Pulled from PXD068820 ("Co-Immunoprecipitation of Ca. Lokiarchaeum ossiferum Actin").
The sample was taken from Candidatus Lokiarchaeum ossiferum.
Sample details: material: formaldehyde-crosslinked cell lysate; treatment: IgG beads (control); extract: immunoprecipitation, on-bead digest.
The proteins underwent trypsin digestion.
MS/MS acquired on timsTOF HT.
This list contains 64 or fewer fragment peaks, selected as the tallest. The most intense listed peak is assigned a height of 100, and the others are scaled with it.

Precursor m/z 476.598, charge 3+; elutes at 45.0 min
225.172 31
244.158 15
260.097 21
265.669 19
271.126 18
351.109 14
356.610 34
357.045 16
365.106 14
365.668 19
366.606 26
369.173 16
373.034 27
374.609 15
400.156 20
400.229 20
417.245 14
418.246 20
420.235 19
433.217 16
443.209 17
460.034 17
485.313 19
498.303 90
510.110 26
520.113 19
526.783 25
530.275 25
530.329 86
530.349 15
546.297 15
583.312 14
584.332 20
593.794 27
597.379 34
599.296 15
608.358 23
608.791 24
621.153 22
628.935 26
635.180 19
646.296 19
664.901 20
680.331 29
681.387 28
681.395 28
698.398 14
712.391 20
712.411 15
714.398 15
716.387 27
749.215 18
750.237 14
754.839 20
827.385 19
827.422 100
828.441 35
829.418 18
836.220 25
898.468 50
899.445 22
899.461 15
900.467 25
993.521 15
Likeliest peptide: LRIDVDDALIER (near certain, 99%)
Chemical formula: C61H106N18O21; Theoretical neutral mass: 1426.7780 Da; Intensity explained: 31%; Backbone bonds with an ion: 6 of 11; From protein: VCBS repeat-containing protein (NEF87_004126, A0ABY6HWT4); Residues: 521-532; Measured neutral mass: 1426.772 Da; Residues whose order the peaks leave open: L1-D4, I10-R12
Peak labels:
y4(2+)	265.669
y3	417.245
b4	498.303
y4	530.329
y5-NH3	584.332
b5	597.379
b6	712.391
precursor(2+)	714.398
y6	716.387
b7	827.422
b8	898.468
b9-H2O	993.521